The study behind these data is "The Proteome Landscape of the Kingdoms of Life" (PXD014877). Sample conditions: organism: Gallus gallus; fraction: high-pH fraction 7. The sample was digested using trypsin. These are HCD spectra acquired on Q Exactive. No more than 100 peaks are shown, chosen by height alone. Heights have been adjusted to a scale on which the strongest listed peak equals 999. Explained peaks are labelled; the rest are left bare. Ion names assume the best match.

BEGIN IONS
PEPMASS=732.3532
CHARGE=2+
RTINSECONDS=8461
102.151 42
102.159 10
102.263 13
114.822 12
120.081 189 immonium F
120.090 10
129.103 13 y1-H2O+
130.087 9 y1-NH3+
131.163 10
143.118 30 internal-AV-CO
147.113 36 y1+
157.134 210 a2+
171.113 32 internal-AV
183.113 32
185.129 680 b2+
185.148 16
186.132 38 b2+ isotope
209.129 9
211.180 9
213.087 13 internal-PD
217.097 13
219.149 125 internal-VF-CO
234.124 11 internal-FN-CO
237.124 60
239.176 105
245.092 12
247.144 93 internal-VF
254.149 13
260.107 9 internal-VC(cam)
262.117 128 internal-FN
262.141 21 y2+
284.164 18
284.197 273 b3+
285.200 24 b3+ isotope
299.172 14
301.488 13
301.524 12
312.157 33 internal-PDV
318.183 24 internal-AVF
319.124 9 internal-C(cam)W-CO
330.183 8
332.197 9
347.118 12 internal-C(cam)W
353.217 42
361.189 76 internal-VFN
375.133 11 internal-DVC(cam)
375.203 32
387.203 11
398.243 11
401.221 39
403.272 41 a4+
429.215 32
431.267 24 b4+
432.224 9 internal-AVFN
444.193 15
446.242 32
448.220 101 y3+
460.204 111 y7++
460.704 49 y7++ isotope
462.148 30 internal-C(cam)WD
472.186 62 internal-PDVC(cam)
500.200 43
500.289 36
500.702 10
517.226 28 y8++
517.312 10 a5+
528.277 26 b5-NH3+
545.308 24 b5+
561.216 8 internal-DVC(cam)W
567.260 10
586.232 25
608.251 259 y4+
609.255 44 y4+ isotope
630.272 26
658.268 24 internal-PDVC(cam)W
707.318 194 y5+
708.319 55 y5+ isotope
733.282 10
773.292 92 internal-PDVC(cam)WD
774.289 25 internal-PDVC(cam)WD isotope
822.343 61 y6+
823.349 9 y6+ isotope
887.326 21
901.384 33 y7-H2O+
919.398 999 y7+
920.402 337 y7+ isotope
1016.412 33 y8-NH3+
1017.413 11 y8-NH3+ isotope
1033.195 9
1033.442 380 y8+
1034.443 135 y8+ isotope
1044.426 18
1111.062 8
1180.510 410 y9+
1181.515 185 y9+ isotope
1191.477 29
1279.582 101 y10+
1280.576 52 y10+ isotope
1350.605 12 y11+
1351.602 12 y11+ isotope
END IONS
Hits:
1. LAVFNPDVC(cam)WDK (0.99)
Molecular formula: C67H98N16O19S
Theoretical neutral mass: 1462.6915 Da
Mass error: +0.2 ppm
Matched intensity: 87%
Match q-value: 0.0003
Taxon: Gallus gallus
Observed mass: 1462.692 Da